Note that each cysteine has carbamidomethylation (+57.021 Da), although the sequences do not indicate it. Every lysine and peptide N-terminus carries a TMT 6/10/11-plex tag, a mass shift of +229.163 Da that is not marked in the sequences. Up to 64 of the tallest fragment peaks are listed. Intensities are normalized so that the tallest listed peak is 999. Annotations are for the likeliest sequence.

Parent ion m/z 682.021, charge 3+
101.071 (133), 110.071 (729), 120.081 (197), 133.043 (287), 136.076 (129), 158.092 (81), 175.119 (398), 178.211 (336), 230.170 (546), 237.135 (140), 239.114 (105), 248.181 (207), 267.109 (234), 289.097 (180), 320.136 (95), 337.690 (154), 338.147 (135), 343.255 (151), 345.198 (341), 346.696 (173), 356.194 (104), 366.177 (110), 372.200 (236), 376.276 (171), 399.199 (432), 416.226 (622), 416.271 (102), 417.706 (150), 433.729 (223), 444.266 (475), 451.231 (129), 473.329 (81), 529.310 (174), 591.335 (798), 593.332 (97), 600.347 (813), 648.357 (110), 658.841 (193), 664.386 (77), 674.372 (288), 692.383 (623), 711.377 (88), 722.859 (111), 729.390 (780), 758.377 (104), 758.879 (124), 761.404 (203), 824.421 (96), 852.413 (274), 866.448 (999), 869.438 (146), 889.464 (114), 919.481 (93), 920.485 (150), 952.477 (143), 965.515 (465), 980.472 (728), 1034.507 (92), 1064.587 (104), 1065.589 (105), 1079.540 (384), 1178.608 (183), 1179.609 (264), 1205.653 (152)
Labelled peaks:
175.119 → y1 +R
416.226 → y4 +PGS
529.310 → y5 +L
600.347 → y6 +A
729.390 → y7 +E
866.448 → y8 +H
433.729 → y8++
965.515 → y9 +V
1064.587 → y10 +V
345.198 → b1 +D
444.266 → b2 +V
591.335 → b3 +F
692.383 → b4 +T
852.413 → b5 +C
980.472 → b6 +Q
1079.540 → b7 +V
1178.608 → b8 +V
722.859 → b10++ +HE
758.377 → b11++ +A
158.092 → y1-NH3
399.199 → y4-NH3
711.377 → y7-H2O
356.194 → y7-H2O++
674.372 → b4-H2O
416.271 → a2
664.386 → a4
824.421 → a5
952.477 → a6
237.135 → int(VH)
239.114 → int(HE-CO)
267.109 → int(HE)
289.097 → int(CQ)
320.136 → int(HEA-H2O)
338.147 → int(HEA)
366.177 → int(VHE)
451.231 → int(HEAL)
101.071 → imm. Q
110.071 → imm. H
120.081 → imm. F
133.043 → imm. C(cam)
230.170 → cleaved tag
758.879 → b11++ iso1
1065.589 → y10 iso1
1179.609 → b8 iso1
Leading candidate: DVFTCQVVHEALPGSR
Confidence: 99%
Theoretical neutral mass: 2043.0410 Da
Intensity explained: 81%
Bonds covered: 13 of 15
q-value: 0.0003
Source protein: Ig-like domain-containing protein (IGHM, A0ABI7Y0A9)
Residues whose order the peaks leave open: P13-S15

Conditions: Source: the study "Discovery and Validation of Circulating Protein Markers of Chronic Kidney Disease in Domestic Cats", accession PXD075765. The sample material stems from Felis catus. Protein digestion was performed with trypsin. The mass spectrometer was Orbitrap Fusion Lumos.